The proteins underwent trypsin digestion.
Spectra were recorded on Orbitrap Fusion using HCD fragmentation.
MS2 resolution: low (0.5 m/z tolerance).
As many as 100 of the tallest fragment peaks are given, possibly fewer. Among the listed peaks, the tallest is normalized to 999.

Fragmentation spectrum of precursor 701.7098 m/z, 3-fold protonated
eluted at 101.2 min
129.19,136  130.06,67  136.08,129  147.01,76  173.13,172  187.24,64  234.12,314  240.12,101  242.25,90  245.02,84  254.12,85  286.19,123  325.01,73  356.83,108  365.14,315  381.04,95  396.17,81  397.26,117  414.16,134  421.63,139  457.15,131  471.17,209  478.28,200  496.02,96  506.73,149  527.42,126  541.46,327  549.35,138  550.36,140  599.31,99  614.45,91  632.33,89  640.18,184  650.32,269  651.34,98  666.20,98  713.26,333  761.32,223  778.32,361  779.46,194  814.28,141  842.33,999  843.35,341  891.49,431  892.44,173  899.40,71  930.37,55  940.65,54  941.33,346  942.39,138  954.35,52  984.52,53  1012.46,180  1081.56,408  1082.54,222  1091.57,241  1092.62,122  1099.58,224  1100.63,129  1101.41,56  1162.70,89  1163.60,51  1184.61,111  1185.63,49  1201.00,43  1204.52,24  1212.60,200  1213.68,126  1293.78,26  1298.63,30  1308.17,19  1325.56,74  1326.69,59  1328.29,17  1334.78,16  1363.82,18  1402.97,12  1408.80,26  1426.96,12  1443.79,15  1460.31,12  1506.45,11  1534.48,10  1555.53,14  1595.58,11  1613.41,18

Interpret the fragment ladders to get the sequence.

The precursor at m/z 701.7098, charge 3+, has a neutral mass of 2102.108 Da.

The y series is read from the C-terminus and starts from water plus a proton (19.018):
y1 147.01: +127.99 = K/Q
y2 234.12: +87.11 = S
y3 365.14: +131.02 = M
y4 478.28: +113.14 = L/I
y5 549.35: +71.07 = A
y6 650.32: +100.97 = T
y7 778.32: +128.00 = K/Q
y8 891.49: +113.17 = L/I
y10 1091.57: +200.08 = a gap that fits A + E, or C + P, or L/I + S, or T + V (order open)
y11 1162.70: +71.13 = A
Remaining mass between the last y ion and MH+: 940.41 = a stretch that the mass alone does not identify

b ions in order from the N-terminus, measured from a proton (1.007):
b? 713.26: +712.25 = a stretch that the mass alone does not identify
b? 842.33: +129.07 = E
b? 941.33: +99.00 = V
b? 1012.46: +71.13 = A
b? 1099.58: +87.12 = S
b? 1212.60: +113.02 = L/I
b? 1325.56: +112.96 = L/I

So far the sequence reads (712.25 Da)EVASLL(K/Q)TALMS(K/Q), with masses in place of the unread parts. L is written for L/I.

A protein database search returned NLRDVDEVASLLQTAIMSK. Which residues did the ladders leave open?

- NLRDVD: calculated 712.350, observed 712.25
Whole peptide: calculated 2102.104 Da, measured 2102.108.

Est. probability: 99%
Assignments:
ion	m/z
y1	147.01
y2	234.12
y3	365.14
y4	478.28
y4++	240.12
y5	549.35
y6	650.32
y7	778.32
y8	891.49
y10	1091.57
y11	1162.70
b6	713.26
b7	842.33
b7++	421.63
b8	941.33
b9	1012.46
b9++	506.73
b10	1099.58
b10++	550.36
b11	1212.60
b12	1325.56
y6-H2O	632.33
y7-NH3	761.32
b10-H2O++	541.46
a9	984.52
b8++ or a4	471.17
y6 M+1	651.34
y7 M+1	779.46
b7 M+1	843.35
y8 M+1	892.44
b8 M+1	942.39
y10 M+1	1092.62
b10 M+1	1100.63
y11 M+1	1163.60
b11 M+1	1213.68
b12 M+1	1326.69